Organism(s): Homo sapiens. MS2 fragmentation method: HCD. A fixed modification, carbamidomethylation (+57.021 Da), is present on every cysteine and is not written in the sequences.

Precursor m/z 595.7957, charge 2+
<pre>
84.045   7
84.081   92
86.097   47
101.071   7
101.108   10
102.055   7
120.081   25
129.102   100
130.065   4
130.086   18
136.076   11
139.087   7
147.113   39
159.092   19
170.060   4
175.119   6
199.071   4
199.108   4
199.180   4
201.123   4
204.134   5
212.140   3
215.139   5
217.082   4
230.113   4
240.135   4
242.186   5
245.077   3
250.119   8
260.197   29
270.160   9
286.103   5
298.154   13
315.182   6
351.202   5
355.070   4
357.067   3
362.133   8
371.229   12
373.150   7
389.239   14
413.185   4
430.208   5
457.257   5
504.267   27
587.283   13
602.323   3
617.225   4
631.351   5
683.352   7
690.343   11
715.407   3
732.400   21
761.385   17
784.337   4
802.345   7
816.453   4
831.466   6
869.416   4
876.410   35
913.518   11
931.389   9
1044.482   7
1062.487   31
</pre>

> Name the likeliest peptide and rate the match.
KWDAWN[Deamidated]ELK
Certainty: 99%

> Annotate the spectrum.
y1 at 147.113 | y2 at 260.197 | y3 at 389.239 | y4 at 504.267 | y5 at 690.343 | y6 at 761.385 | y7 at 876.410 | y8 at 1062.487 | b2 at 315.182 | b3 at 430.208 | b6 at 802.345 | b7 at 931.389 | b8 at 1044.482 | y1-H2O at 129.102 | y1-NH3 at 130.086 | y2-H2O at 242.186 | y3-H2O at 371.229 | b2-NH3 at 298.154 | b3-NH3 at 413.185 | b6-H2O at 784.337 | a1 at 101.108 | parent-NH3 2+ at 587.283 | int N[Deamidated]E-CO at 217.082 | int N[Deamidated]E at 245.077 | int WDA at 373.150 | imm(E-H2O) at 84.045 | imm(K-NH3) at 84.081 | imm(L/I) at 86.097 | imm(E) at 102.055 | imm(W) at 159.092

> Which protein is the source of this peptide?
Acyl-CoA-binding protein (DBI, P07108), residues 55 to 63.

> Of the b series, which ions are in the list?
b2, b3, b6, b7 and b8.

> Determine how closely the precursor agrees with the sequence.
Against the calculated m/z of 595.7957, the error is +0.1 ppm.